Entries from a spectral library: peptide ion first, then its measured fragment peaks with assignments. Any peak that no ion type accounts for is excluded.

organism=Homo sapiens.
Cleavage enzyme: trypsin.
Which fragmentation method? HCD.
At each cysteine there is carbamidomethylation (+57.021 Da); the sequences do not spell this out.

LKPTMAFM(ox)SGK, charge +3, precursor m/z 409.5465
'104.053': 1771 <Imm-M>; '120.081': 5410 <Imm-F>; '129.103': 9730 <y1-H2O>; '130.087': 2498 <y1-NH3>; '147.113': 5594 <y1>; '186.124': 1292 <y2-H2O>
'187.108': 1127 <y2-NH3>; '204.135': 10000 <y2>; '291.166': 2251 <y3>; '374.204': 1150 <y4-CH4SO>; '438.202': 1976 <y4>; '521.273': 1444 <y5-CH4SO>
'585.271': 1924 <y5>; '592.309': 1593 <y6-CH4SO>; '656.308': 2031 <y6>
Confidence in the match: 99%

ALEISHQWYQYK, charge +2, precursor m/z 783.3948
'101.071': 1703 <Imm-Q>; '110.072': 1833 <Imm-H>; '129.103': 5500 <y1-H2O>; '130.086': 1478 <y1-NH3>; '136.076': 5033 <Imm-Y>; '147.113': 4666 <y1>
'157.134': 6846 <a2>; '185.129': 10000 <b2>; '225.097': 1356 <internal SH>; '310.176': 6458 <y2>; '314.171': 7407 <b3>; '420.222': 1583 <y3-H2O>
'421.206': 1652 <y3-NH3>; '438.234': 1853 <y3>; '526.748': 1467 <y7++>; '570.267': 2096 <y8++>; '601.302': 2572 <y4>; '626.812': 2612 <y9++>
'682.317': 1537 <y10-H2O++>; '691.328': 2673 <y10++>; '747.868': 1374 <y11++>; '774.881': 2158 <p-NH3++>; '779.406': 3056 <b7>; '787.380': 3313 <y5>
'915.441': 2818 <y6>; '965.478': 2248 <b8>; '1052.498': 3327 <y7>; '1128.548': 2383 <b9>; '1139.530': 4921 <y8>; '1252.614': 1822 <y9>
'1256.608': 2463 <b10>
Confidence in the match: 99%